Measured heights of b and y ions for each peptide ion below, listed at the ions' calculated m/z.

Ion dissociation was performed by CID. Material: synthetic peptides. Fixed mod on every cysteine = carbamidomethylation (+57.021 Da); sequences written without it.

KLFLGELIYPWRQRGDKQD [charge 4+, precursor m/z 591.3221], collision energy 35
[
195.131 1 b3++
195.603 1 y3++
240.121 3 y6+++
242.186 24 b2
253.116 1 y4++
262.103 30 y2
280.184 1 b5++
281.627 2 y5++
334.841 1 y8+++
344.705 4 b6++
389.255 14 b3
390.198 29 y3
401.247 4 b7++
423.707 15 y7++
429.218 26 y10+++
457.789 15 b8++
483.573 37 y11+++
501.757 7 y8++
502.339 34 b4
506.294 4 b12+++
539.321 8 b9++
559.360 334 b5
587.847 1 b10++
594.797 12 y9++
601.014 5 b14+++
601.976 24 y14+++
620.021 2 b15+++
643.323 193 y10++
680.887 4 b11++
688.403 111 b6
718.348 6 y6
724.855 266 y11++
743.748 47 b18+++
758.937 11 b12++
781.397 412 y12++
801.487 124 b7
822.967 11 b13++
837.939 268 y13++
846.406 6 y7
902.460 96 y14++
914.571 61 b8
930.971 1000 y15++
987.513 582 y16++
1002.508 1 y8
1051.089 5 b17++
1061.047 54 y17++
1077.634 4 b9
1115.118 1 b18++
1174.687 1 b10
1188.587 1 y9
1285.640 1 y10
1448.703 1 y11
1516.867 1 b12
]

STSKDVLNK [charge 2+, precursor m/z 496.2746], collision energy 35
[
147.113 252 y1
189.087 143 b2
237.158 19 y4++
260.124 44 b5++
261.156 216 y2
276.119 43 b3
309.658 16 b6++
366.200 25 b7++
374.240 210 y3
402.235 989 y7++
404.214 95 b4
423.222 211 b8++
452.759 242 y8++
473.308 1000 y4
519.241 273 b5
588.335 467 y5
618.309 187 b6
716.430 345 y6
731.393 310 b7
803.462 453 y7
845.436 552 b8
904.510 11 y8
]

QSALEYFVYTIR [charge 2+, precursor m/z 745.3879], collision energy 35
[
216.098 20 b2
287.135 56 b3
288.203 63 y2
389.251 318 y3
400.219 63 b4
481.261 4 y7++
529.262 99 b5
545.782 5 y8++
552.314 737 y4
602.324 18 y9++
637.843 19 y10++
651.382 376 y5
681.359 3 y11++
692.325 79 b6
798.451 748 y6
839.393 56 b7
938.462 158 b8
961.514 1000 y7
1090.557 513 y8
1101.525 131 b9
1202.573 29 b10
1203.641 181 y9
1274.678 141 y10
1315.657 12 b11
1361.710 12 y11
]

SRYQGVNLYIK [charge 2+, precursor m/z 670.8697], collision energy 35
[
244.140 69 b2
260.197 207 y2
346.180 58 b6++
375.231 25 y6++
403.201 78 b7++
407.204 53 b3
423.260 176 y3
459.743 368 b8++
535.262 137 b4
536.344 140 y4
541.275 216 b9++
549.303 131 y9++
592.284 240 b5
597.817 209 b10++
627.354 157 y10++
650.387 276 y5
691.352 178 b6
749.456 27 y6
805.395 257 b7
806.477 196 y7
918.479 665 b8
934.536 29 y8
1081.542 1000 b9
1097.599 137 y9
1194.627 624 b10
]

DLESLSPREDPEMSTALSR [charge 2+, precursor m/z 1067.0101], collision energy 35
[
358.161 4 b3
375.235 4 y3
445.193 3 b4
446.272 4 y4
496.247 3 y9++
514.256 1 b9++
547.320 4 y5
558.277 3 b5
618.282 2 y11++
620.296 1 b11++
634.352 8 y6
645.309 4 b6
696.333 3 y12++
742.362 2 b7
744.859 15 y13++
750.338 3 b13++
765.392 76 y7
788.375 9 y14++
844.378 1 b15++
844.917 8 y15++
888.433 162 y16++
894.435 4 y8
898.463 9 b8
936.438 4 b17++
952.955 18 y17++
979.954 9 b18++
991.488 1000 y9
1009.497 437 y18++
1027.505 129 b9
1106.515 19 y10
1142.532 759 b10
1235.557 14 y11
1239.585 2 b11
1368.628 46 b12
1391.658 1 y12
1488.711 2 y13
1499.668 10 b13
1586.700 3 b14
1687.748 2 b15
1758.785 11 b16
1775.859 1 y16
1871.869 6 b17
1904.902 1 y17
1958.901 9 b18
]

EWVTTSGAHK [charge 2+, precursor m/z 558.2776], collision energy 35
[
250.135 2 y5++
284.172 55 y2
316.129 199 b2
351.182 71 y7++
355.209 21 y3
400.717 174 y8++
412.230 114 y4
415.198 95 b3
485.225 29 b9++
493.756 104 y9++
499.262 278 y5
516.245 50 b4
600.310 391 y6
617.293 12 b5
701.358 1000 y7
704.325 14 b6
761.346 3 b7
800.426 694 y8
832.384 11 b8
969.442 79 b9
986.505 6 y9
]

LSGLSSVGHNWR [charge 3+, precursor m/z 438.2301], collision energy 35
[
175.119 4 y1
201.123 167 b2
258.145 16 b3
306.654 4 y4++
335.164 12 y5++
361.198 7 y2
371.229 29 b4
384.699 7 y6++
419.725 33 b9++
428.215 76 y7++
458.261 5 b5
471.731 172 y8++
475.241 11 y3
528.273 72 y9++
545.293 3 b6
556.783 1000 y10++
600.299 508 y11++
612.300 8 y4
644.361 1 b7
669.322 18 y5
701.383 1 b8
768.390 3 y6
855.422 2 y7
942.454 1 y8
1055.538 1 y9
]

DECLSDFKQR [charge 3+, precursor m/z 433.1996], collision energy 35
[
175.119 3 y1
216.140 3 y3++
245.077 169 b2
289.674 197 y4++
303.178 12 y2
347.188 16 y5++
390.704 169 y6++
405.107 65 b3
447.246 187 y7++
498.211 1 b8++
518.192 49 b4
527.261 1000 y8++
562.240 1 b9++
578.341 5 y4
591.782 6 y9++
605.224 8 b5
693.368 2 y5
720.250 31 b6
780.400 3 y6
867.319 1 b7
]